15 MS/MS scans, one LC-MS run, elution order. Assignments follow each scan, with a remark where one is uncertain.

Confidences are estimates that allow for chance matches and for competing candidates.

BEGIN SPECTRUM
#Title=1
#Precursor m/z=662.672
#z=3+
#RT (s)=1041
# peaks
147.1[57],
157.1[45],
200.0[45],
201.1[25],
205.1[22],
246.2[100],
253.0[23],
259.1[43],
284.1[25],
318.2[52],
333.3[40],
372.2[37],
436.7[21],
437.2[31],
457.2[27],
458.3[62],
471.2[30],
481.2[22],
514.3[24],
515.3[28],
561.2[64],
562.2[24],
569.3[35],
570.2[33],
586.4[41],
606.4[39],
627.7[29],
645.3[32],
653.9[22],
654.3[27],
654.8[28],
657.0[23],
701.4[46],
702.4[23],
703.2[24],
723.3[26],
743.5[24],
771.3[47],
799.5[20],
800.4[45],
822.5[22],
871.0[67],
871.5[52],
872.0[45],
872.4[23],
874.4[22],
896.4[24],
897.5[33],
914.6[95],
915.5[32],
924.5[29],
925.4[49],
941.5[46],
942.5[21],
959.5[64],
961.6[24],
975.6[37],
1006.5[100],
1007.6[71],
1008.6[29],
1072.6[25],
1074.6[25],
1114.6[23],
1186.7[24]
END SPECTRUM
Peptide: DREC[Carbamidomethyl]PITSINVDKPDVK
Match probability: 99%
Theoretical neutral mass: 1984.9888 Da
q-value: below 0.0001
Annotation:
mz,ion
147.1,y1
246.2,y2
372.2,y10+++
436.7,b7++
458.3,y4
471.2,b8-H2O++
514.3,y9++
561.2,b4
562.2,b4 isotope
586.4,y5
657.0,precursor-H2O+++
701.4,y6
702.4,y6 isotope
771.3,b6
800.4,y7
871.0,b15++
914.6,y8
915.5,y8 isotope
959.5,b8
1072.6,b9
1114.6,y10
1186.7,b10

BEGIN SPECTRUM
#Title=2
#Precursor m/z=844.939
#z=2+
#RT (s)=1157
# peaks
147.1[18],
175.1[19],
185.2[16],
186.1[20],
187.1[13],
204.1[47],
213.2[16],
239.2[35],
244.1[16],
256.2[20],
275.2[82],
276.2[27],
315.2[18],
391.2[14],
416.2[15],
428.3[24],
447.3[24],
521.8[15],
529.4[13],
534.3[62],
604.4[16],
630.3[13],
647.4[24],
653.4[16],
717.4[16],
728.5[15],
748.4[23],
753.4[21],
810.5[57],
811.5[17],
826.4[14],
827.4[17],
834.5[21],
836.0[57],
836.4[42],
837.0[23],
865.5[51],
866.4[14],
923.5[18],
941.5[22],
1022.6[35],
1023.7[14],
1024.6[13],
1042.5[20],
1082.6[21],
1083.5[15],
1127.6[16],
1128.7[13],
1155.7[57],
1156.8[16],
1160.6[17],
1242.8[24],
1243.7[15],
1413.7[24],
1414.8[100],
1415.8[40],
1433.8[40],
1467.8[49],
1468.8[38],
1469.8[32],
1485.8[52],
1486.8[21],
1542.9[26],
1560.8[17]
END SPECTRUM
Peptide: VRPNETIMTISGDAGK
Match probability: 99%
Theoretical neutral mass: 1687.8563 Da
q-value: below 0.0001
Annotation:
mz,ion
147.1,y1
186.1,y2-H2O
204.1,y2
239.2,b2-NH3
256.2,b2
275.2,y3
447.3,y5
521.8,b9++
534.3,y6
630.3,y7-NH3
647.4,y7
717.4,y14++
748.4,y8
810.5,b7
811.5,b7 isotope
836.0,precursor-H2O++
923.5,b8-H2O
941.5,b8
1042.5,b9
1127.6,a10
1155.7,b10
1156.8,b10 isotope
1242.8,b11
1243.7,b11 isotope
1414.8,b13
1415.8,b13 isotope
1433.8,y14
1467.8,b14-H2O
1468.8,b14-H2O isotope
1485.8,b14
1486.8,b14 isotope
1542.9,b15

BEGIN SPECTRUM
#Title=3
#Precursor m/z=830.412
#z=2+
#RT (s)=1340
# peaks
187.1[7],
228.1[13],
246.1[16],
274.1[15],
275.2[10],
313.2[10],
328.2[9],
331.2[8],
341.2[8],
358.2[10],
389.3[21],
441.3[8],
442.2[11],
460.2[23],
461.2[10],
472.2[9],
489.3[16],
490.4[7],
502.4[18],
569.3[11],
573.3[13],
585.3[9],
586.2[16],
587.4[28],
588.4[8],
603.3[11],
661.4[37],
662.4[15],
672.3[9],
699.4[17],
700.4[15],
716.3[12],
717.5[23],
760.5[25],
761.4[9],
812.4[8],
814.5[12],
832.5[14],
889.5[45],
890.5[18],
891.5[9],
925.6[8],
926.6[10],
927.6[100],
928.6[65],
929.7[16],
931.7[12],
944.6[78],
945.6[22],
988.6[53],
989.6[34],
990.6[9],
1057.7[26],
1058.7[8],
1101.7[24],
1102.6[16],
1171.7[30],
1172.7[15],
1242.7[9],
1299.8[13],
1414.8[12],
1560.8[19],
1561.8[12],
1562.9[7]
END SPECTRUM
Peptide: MNDGANILNSQLNQK
Match probability: 99%
Theoretical neutral mass: 1658.8046 Da
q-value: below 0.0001
Annotation:
mz,ion
228.1,b2-H2O
246.1,b2
275.2,y2
389.3,y3
472.2,b5-NH3
489.3,b5
502.4,y4
585.3,b6-H2O
586.2,b6-NH3
603.3,b6
716.3,b7
717.5,y6
812.4,b8-NH3
814.5,y7-NH3
926.6,y8-H2O or b9-NH3
927.6,y8-NH3
928.6,y8-NH3 isotope
944.6,y8
945.6,y8 isotope
1057.7,y9
1058.7,y9 isotope
1171.7,y10
1172.7,y10 isotope
1242.7,y11
1299.8,y12
1414.8,y13

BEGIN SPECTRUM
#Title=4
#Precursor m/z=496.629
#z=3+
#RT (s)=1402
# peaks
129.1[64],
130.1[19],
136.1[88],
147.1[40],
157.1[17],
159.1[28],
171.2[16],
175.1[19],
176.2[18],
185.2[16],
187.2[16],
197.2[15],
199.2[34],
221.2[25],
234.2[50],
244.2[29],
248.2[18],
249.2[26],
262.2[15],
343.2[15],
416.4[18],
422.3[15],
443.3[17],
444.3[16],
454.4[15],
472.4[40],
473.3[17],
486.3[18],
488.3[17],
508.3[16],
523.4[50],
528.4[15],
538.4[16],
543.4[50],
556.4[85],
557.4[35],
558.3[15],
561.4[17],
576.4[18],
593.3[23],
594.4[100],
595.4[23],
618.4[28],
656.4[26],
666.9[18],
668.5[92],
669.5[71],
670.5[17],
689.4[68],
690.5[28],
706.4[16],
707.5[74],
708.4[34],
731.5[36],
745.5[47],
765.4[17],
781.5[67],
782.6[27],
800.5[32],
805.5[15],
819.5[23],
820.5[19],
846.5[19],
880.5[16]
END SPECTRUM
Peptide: KTELPVIIATSTSK
Match probability: 99%
Theoretical neutral mass: 1486.8607 Da
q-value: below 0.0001
Annotation:
mz,ion
129.1,y1-H2O
147.1,y1
234.2,y2
262.2,y5++
422.3,y4
454.4,b4-H2O
472.4,b4
473.3,b4 isotope
523.4,y5
576.4,y6-H2O
594.4,y6
595.4,y6 isotope
668.5,b6
707.5,y7
708.4,y7 isotope
781.5,b7
782.6,b7 isotope

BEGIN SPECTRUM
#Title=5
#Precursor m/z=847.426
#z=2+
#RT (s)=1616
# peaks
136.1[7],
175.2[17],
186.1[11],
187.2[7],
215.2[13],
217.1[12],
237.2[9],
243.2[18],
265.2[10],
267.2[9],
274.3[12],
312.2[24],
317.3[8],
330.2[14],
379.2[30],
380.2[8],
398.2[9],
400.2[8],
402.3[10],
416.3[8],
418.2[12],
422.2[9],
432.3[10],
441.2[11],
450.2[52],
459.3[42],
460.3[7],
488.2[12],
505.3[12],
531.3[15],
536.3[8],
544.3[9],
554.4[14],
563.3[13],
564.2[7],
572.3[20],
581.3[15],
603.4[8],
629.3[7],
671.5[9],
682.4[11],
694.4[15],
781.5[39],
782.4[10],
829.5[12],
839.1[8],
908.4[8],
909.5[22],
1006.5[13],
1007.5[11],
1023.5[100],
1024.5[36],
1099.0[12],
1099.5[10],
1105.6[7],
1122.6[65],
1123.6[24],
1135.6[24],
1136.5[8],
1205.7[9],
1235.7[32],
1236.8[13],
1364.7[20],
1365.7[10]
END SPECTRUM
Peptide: DTIELVNQSYEQVR
Match probability: 99%
Theoretical neutral mass: 1692.8319 Da
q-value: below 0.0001
Annotation:
mz,ion
136.1,Y immonium
175.2,y1
217.1,b2
274.3,y2
312.2,b3-H2O
330.2,b3
402.3,y3
441.2,b4-H2O
459.3,b4
460.3,b4 isotope
531.3,y4
544.3,a5
554.4,b5-H2O
572.3,b5
671.5,b6
694.4,y5
781.5,y6
782.4,y6 isotope
909.5,y7
1006.5,y8-NH3
1007.5,y8-NH3 isotope
1023.5,y8
1024.5,y8 isotope
1105.6,y9-NH3
1122.6,y9
1123.6,y9 isotope
1135.6,a10
1235.7,y10
1236.8,y10 isotope
1364.7,y11
1365.7,y11 isotope

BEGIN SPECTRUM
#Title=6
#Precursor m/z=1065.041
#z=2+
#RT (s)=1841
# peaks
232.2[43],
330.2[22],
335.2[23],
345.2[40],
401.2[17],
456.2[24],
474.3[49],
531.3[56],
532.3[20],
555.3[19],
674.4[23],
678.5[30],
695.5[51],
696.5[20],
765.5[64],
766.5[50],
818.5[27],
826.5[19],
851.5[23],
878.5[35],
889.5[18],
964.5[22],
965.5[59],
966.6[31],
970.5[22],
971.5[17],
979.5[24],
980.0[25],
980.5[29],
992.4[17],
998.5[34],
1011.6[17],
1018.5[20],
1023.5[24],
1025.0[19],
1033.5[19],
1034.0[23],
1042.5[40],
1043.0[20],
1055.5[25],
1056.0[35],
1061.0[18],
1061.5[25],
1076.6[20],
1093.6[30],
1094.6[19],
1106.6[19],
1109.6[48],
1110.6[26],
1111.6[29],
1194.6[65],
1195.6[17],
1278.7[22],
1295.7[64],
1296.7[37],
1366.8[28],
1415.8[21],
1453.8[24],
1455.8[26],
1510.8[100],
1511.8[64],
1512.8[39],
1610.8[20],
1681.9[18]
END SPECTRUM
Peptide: AVAGETNAHFISLSGPEIMGK
Match probability: 99%
Theoretical neutral mass: 2128.0623 Da
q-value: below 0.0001
Annotation:
mz,ion
335.2,y3
674.4,y6
818.5,y8
851.5,b9
970.5,a10
980.0,y19++
980.5,b10-H2O
998.5,b10
1018.5,y10
1056.0,precursor-H2O++
1093.6,b11-H2O
1094.6,b11-H2O isotope
1111.6,b11
1278.7,y12
1415.8,y13
1455.8,b15
1681.9,b17

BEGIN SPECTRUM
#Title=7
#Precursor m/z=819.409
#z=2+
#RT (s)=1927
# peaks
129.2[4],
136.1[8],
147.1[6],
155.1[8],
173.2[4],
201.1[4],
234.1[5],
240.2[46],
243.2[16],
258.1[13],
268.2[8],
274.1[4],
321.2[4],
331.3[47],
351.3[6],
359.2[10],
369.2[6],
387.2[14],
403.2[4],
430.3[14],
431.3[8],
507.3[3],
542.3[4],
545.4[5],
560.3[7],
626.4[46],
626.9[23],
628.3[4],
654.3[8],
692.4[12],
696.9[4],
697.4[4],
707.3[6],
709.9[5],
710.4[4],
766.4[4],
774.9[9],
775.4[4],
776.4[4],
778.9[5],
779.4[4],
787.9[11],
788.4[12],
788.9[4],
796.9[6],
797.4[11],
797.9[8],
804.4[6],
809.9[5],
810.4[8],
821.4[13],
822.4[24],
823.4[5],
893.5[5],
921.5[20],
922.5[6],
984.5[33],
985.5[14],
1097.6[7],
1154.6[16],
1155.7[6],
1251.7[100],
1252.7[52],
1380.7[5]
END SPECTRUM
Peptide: GSLEPGIYEFDVPSK
Match probability: 99%
Theoretical neutral mass: 1636.7985 Da
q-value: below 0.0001
Annotation:
mz,ion
129.2,y1-H2O
136.1,Y immonium
147.1,y1
234.1,y2
240.2,b3-H2O
258.1,b3
331.3,y3
359.2,a4
369.2,b4-H2O
387.2,b4
430.3,y4
545.4,y5
626.4,y11++
654.3,b7
692.4,y6
804.4,y7-NH3
810.4,precursor-H2O++
821.4,y7
984.5,y8
985.5,y8 isotope
1097.6,y9
1154.6,y10
1155.7,y10 isotope
1251.7,y11
1252.7,y11 isotope
1380.7,y12

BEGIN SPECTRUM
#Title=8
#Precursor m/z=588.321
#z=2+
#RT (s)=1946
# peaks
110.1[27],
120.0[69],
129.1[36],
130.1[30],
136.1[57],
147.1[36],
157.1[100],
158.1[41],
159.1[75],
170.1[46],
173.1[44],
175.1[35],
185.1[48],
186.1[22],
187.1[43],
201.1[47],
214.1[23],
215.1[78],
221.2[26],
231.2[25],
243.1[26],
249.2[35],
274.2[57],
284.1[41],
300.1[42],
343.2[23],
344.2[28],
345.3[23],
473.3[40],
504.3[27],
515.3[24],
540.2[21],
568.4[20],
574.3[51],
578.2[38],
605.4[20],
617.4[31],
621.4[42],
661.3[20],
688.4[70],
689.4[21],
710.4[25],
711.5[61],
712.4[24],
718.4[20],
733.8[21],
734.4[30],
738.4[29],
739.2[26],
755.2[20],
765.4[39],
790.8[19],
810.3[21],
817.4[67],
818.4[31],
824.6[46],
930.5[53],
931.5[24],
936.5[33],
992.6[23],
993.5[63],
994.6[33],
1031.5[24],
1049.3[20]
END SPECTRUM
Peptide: ETDM[Oxidation]VKPVLK
Match probability: 75%
Annotation:
mz,ion
129.1,y1-H2O
147.1,y1
231.2,b2
243.1,y2-NH3
473.3,y8++
817.4,b7
818.4,b7 isotope

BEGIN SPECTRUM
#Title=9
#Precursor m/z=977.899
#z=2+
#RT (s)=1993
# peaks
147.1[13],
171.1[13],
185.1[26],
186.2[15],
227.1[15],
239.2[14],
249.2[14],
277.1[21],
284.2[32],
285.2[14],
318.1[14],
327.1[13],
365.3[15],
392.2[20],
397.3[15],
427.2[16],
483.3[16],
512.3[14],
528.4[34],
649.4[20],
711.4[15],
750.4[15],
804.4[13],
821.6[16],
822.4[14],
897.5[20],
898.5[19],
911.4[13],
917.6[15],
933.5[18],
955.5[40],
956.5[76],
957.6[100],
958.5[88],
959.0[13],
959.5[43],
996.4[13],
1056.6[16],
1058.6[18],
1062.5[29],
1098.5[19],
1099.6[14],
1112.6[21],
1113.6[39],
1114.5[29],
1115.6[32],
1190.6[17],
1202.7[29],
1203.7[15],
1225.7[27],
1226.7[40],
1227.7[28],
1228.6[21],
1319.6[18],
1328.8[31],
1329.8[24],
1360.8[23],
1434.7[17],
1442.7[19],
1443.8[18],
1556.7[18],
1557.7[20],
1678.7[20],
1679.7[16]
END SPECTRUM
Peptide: FEDEDEQEEFEYAFK
Match probability: 90%
Theoretical neutral mass: 1953.7792 Da
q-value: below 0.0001
Annotation:
mz,ion
147.1,y1
249.2,a2
277.1,b2
365.3,y3
392.2,b3
528.4,y4
804.4,y6
933.5,y7
1062.5,y8
1190.6,y9
1319.6,y10
1434.7,y11
1678.7,y13
1679.7,y13 isotope

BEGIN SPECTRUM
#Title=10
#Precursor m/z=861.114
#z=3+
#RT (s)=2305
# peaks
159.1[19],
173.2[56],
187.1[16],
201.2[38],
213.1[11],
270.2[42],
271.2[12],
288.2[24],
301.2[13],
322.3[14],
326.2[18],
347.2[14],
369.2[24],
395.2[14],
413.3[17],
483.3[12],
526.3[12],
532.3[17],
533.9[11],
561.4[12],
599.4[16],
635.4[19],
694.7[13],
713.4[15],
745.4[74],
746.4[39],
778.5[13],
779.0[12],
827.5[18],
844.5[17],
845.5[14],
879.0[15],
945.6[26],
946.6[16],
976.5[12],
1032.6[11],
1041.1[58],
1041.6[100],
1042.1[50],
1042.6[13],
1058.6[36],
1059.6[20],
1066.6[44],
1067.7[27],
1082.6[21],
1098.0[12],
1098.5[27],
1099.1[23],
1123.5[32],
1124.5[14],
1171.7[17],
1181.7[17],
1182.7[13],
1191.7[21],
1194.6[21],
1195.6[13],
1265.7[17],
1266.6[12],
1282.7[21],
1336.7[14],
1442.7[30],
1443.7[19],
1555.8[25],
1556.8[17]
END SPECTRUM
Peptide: SLSVNPDLSIIC[Carbamidomethyl]TDPASHITLAEK
Match probability: 99%
Theoretical neutral mass: 2580.3105 Da
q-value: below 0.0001
Annotation:
mz,ion
173.2,a2
201.2,b2
270.2,b3-H2O
288.2,b3
347.2,y3
369.2,b4-H2O
483.3,b5-H2O
533.9,y10++
561.4,y5
694.7,y19+++
713.4,b7
778.5,y14++
945.6,b18-H2O++
1041.1,y19++
1066.6,y10
1067.7,y10 isotope
1098.5,y20++
1181.7,y11
1182.7,y11 isotope
1265.7,y12-NH3
1266.6,y12-NH3 isotope
1282.7,y12
1442.7,y13
1443.7,y13 isotope
1555.8,y14
1556.8,y14 isotope

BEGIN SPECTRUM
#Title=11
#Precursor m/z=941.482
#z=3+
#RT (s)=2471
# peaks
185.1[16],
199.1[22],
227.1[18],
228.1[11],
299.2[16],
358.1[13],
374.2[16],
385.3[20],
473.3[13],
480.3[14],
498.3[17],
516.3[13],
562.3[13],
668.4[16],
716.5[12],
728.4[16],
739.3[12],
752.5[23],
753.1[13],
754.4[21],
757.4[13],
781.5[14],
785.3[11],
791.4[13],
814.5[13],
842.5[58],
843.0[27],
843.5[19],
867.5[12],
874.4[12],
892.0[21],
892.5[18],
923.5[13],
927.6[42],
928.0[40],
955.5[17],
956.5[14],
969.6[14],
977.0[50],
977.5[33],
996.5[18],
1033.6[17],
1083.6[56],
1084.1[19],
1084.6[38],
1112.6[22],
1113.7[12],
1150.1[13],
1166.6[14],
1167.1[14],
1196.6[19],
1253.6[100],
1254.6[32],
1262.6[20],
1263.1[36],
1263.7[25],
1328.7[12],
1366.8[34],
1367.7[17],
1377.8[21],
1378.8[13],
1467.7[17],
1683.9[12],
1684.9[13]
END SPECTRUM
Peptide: IANPEMTIVAVGGDGDGLGIGAGHFVAAGR
Match probability: 90%
Theoretical neutral mass: 2821.4181 Da
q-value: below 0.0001
Annotation:
mz,ion
185.1,b2
299.2,b3
374.2,y4
473.3,y5
562.3,y19+++
739.3,b7-H2O or y7-H2O
757.4,y7 or b7
785.3,y17++
814.5,y8
842.5,y19++ or y27+++
867.5,y9-H2O
892.0,y20++
927.6,y21++
969.6,b9 or b21++
977.0,y22++
1033.6,y23++ or b23++
1084.1,y24++
1112.6,y12
1113.7,y12 isotope
1166.6,b25-H2O++
1196.6,b12
1253.6,b13
1254.6,b13 isotope
1263.1,y27++
1683.9,y19
1684.9,y19 isotope

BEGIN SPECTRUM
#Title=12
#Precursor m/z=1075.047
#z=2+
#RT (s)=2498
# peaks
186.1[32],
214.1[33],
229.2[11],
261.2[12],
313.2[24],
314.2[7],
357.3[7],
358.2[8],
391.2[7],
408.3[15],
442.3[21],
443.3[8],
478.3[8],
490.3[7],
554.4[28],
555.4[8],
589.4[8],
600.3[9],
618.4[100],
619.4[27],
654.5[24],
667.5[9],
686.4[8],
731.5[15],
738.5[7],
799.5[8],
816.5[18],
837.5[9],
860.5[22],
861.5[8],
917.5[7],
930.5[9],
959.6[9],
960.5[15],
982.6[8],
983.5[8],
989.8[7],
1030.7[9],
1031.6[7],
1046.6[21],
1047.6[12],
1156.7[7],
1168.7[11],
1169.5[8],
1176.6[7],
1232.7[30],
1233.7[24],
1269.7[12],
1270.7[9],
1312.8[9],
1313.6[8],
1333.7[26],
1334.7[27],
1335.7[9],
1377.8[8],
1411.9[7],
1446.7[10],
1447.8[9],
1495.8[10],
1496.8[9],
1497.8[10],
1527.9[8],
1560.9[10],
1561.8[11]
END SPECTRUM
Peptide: NVVEFNLTGESVELPIM[Oxidation]GGK
Match probability: 99%
Theoretical neutral mass: 2148.0773 Da
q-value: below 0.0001
Annotation:
mz,ion
186.1,a2
214.1,b2
261.2,y3
313.2,b3
391.2,y4-NH3
408.3,y4
442.3,b4
443.3,b4 isotope
589.4,b5
600.3,y6-H2O
618.4,y6
619.4,y6 isotope
667.5,y13++
686.4,b6-NH3
731.5,y7
799.5,b7-NH3
816.5,b7
860.5,y8
861.5,y8 isotope
917.5,b8
959.6,y9
1046.6,y10
1047.6,y10 isotope
1232.7,y12
1233.7,y12 isotope
1333.7,y13
1334.7,y13 isotope
1446.7,y14
1447.8,y14 isotope
1560.9,y15
1561.8,y15 isotope

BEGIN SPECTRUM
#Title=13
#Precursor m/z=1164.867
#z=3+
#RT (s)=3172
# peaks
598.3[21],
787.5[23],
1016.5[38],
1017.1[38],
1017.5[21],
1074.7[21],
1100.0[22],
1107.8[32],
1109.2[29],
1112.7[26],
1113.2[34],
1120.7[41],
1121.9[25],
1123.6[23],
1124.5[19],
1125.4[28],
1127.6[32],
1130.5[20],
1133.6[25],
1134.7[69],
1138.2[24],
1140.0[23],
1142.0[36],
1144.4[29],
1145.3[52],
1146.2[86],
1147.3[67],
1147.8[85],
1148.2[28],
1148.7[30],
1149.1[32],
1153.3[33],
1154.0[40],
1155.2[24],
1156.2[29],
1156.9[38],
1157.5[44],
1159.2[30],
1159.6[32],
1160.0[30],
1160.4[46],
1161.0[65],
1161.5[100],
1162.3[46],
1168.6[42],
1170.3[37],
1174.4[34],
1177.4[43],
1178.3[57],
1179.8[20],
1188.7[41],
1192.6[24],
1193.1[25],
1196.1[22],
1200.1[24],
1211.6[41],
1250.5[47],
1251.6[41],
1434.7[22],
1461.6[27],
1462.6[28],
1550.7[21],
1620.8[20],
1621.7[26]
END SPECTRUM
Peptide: LFWNNM[Oxidation]KPNGGGEPGGSIADAINDSFGSFSDFK
Match probability: 90%
Theoretical neutral mass: 3491.5728 Da
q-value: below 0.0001
Annotation:
mz,ion
787.5,y7
1016.5,y20++
1127.6,y32+++
1133.6,a9
1138.2,y23++
1159.2,precursor-H2O+++
1161.5,b9
1250.5,y11
1251.6,y11 isotope
1434.7,y13
1461.6,b13
1462.6,b13 isotope
1620.8,y15

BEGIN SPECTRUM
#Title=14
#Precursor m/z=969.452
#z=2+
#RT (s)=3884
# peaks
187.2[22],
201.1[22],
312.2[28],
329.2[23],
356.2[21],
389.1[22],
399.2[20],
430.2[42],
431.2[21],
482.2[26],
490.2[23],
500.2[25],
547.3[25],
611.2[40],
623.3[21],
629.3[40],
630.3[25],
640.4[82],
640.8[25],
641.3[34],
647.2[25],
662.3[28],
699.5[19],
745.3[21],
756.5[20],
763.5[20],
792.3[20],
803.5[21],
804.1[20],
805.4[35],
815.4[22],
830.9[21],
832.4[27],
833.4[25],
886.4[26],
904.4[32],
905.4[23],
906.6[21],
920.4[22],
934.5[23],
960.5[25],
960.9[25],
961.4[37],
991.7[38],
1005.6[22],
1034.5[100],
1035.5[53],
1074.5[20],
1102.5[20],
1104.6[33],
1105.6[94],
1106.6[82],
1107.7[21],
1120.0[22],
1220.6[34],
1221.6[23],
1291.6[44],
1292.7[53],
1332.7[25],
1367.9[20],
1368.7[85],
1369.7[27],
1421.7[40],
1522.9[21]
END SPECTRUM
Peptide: GSGASGTEWAGDVTMDAVVK
Match probability: 90%
Theoretical neutral mass: 1936.8837 Da
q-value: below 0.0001
Annotation:
mz,ion
389.1,a6
399.2,b6-H2O
490.2,a7
500.2,b7-H2O
629.3,b8-H2O
647.2,b8
662.3,y6
763.5,y7
815.4,b9-H2O
833.4,b9
886.4,b10-H2O
904.4,b10
905.4,b10 isotope
961.4,b11
1034.5,y10
1035.5,y10 isotope
1105.6,y11
1106.6,y11 isotope
1291.6,y12

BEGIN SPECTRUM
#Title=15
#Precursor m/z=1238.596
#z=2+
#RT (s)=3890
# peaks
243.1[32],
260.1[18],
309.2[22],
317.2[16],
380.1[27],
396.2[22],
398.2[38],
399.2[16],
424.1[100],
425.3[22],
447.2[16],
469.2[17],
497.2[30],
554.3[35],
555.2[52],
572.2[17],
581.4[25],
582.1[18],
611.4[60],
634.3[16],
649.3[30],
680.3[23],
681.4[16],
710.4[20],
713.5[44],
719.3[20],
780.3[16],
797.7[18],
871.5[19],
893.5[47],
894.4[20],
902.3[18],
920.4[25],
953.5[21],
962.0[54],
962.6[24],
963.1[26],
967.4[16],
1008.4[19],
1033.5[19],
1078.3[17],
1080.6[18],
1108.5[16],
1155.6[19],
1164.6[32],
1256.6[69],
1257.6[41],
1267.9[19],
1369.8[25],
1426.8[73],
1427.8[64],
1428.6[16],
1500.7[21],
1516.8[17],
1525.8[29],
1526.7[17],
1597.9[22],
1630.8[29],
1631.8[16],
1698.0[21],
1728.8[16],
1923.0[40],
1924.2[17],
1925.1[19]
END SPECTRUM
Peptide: FLADMAVVDSYFMDGTPEQVIK
Match probability: 90%
Theoretical neutral mass: 2475.1702 Da
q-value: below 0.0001
Annotation:
mz,ion
260.1,y2
447.2,b4
649.3,b6
713.5,y6
871.5,y8
962.6,b9
1108.5,y20++
1427.8,y12
1428.6,y12 isotope
1728.8,y15

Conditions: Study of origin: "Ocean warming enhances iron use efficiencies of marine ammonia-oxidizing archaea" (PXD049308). The sample under study is from Nitrosopumilus maritimus SCM1. Recorded for this sample: strain: SCM1; material: whole cells; medium: trace metal clean medium with 1 mM ammonia. The proteins underwent trypsin digestion. Recorded on Orbitrap Fusion. Fragment m/z values are accurate only to about 0.5.